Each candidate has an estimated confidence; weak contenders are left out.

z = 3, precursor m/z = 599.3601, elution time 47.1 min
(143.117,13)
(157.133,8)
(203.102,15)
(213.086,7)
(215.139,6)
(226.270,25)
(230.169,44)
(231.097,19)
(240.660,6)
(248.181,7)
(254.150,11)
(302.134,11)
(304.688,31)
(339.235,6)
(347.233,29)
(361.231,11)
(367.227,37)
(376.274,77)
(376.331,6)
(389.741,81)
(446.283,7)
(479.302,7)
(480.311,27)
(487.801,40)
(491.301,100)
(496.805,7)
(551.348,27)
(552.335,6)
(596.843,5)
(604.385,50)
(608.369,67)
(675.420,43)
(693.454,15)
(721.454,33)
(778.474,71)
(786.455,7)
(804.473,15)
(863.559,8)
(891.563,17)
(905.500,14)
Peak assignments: y2 = 491.301; b6^2 = 389.741; y1 = 376.274; b6 = 778.474; b4 = 608.369; y3 = 604.385; cleaved tag = 230.169; y4 = 675.420; b8-H2O^2 = 487.801; b1 = 367.227; b5 = 721.454; b4^2 = 304.688; b2 = 480.311; b3 = 551.348; TE internal = 231.097; b7 = 891.563; TE-CO internal = 203.102; a5 = 693.454; TEA internal = 302.134; b5^2 = 361.231; a7 = 863.559; y5-H2O = 786.455; b8^2 = 496.805; b7^2 = 446.283; TE-H2O internal = 213.086; a1 = 339.235; b2^2 = 240.660; LT internal = 215.139; b10^2 = 596.843
Candidate: (+229.16)-HLAGLGLTEAIDK(+229.16) - secure
Modified residues: a TMT 6/10/11-plex tag on the N-terminus and a TMT 6/10/11-plex tag on K13
Chemical formula: C75[13C]8H140N18[15N]2O23
Calculated monoisotopic mass: 1795.0609 Da
Explained intensity: 86%
Cleavages seen: 12 of 12
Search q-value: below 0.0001
Protein: Serpin H1 (SERPINH1, P50454)
Residues: 320-332
Organism: Homo sapiens
Neutral mass: 1795.058 Da

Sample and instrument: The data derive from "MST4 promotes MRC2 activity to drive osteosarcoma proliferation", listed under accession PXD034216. This sample is of Homo sapiens origin. Recorded for this sample: strain: SaOS-2; material: osteosarcoma cells; tmt mix: MST4 overexpression and empty vector control, three replicates each. Digestion enzyme: trypsin. Tandem mass spectra were obtained on Orbitrap Fusion by means of HCD fragmentation.